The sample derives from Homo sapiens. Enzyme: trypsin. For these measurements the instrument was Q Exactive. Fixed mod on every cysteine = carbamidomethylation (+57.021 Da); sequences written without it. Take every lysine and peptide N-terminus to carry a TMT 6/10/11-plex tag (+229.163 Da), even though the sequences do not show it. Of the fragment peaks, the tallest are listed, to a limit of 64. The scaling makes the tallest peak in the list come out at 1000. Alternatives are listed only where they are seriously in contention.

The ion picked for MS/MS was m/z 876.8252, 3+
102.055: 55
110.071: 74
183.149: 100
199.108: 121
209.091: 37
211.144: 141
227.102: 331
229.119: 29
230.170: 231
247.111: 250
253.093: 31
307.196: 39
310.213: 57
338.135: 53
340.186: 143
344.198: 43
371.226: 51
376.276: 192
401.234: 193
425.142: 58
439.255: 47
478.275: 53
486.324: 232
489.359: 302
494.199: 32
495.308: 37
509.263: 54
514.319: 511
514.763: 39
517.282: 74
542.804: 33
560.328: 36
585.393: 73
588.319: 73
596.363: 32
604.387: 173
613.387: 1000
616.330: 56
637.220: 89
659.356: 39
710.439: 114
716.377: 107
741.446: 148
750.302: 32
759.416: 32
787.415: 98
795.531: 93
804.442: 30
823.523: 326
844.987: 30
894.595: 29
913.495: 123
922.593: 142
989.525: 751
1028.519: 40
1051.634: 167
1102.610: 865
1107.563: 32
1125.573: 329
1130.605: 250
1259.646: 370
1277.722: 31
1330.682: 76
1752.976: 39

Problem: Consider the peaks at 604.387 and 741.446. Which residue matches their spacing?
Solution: Between the peaks lies a gap of 137.059, matching histidine (H), for which the residue mass is 137.059.

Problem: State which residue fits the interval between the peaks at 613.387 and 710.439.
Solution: The gap comes to 97.052. The residue that fits is proline (P), residue mass 97.053.

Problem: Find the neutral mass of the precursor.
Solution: The neutral mass is 2627.454 Da, from (m/z − 1.00728) × 3.

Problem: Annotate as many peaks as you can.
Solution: y1 at 376.276, y2 at 489.359, y3 at 604.387, y4 at 741.446, y4++ at 371.226, y6 at 913.495, y7 at 1028.519, y7++ at 514.763, y8 at 1125.573, b2 at 401.234, b3 at 514.319, b4 at 613.387, b5 at 710.439, b6 at 823.523, b7 at 922.593, b8 at 1051.634, b10 at 1277.722, y8-H2O at 1107.563, b4-NH3 at 596.363, a3 at 486.324, a4 at 585.393, a6 at 795.531, a7 at 894.595, PI-CO internal at 183.149, EP-CO internal at 199.108, EP-H2O internal at 209.091, PI internal at 211.144, EP internal at 227.102, VE internal at 229.119, DH internal at 253.093, IVP internal at 310.213, PEI internal at 340.186, DGDH internal at 425.142, PIVE internal at 439.255, PDGDHD internal at 637.220, E immonium at 102.055, H immonium at 110.071, tag ion at 230.170

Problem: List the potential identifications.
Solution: NGIVPIVEPEILPDGDHDLK [confident]

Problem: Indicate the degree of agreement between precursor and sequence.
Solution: Error in ppm: -1.5 (calculated m/z 876.8265).